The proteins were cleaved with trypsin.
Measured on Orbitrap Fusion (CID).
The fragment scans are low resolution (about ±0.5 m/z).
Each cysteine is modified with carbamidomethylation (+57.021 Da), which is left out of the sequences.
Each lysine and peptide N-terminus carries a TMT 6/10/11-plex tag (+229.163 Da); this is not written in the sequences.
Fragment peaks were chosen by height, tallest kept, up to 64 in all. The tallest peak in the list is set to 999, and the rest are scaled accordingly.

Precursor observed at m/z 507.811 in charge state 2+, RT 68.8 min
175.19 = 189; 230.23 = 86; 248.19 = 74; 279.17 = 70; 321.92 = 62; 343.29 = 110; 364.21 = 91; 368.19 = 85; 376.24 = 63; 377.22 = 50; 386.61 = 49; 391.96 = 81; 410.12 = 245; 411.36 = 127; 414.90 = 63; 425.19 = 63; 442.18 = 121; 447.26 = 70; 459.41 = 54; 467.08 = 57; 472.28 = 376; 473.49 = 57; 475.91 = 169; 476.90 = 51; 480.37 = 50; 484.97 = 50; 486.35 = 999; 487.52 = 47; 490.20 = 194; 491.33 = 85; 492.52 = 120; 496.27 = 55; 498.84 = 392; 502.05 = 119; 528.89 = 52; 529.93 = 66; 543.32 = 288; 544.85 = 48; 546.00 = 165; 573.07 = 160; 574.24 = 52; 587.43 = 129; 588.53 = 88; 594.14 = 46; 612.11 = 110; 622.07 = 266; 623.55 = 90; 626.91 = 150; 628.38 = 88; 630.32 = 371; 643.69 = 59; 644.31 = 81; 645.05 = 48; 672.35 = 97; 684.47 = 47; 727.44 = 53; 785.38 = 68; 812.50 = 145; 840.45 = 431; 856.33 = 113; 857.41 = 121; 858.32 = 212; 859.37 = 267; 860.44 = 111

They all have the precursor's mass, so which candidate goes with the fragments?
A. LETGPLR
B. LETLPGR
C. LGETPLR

A, sequence LETGPLR. Matched fragment ions of the b and y series: 10 for A, 8 for B and 8 for C.

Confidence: 99%
Annotated peaks: [(175.19, "y1+"), (343.29, "b1+"), (368.19, "y3-NH3+"), (425.19, "y4-NH3+"), (442.18, "y4+"), (472.28, "b2+"), (498.84, "p-H2O++"), (543.32, "y5+"), (630.32, "b4+"), (672.35, "y6+"), (727.44, "b5+"), (812.50, "a6+"), (840.45, "b6+")]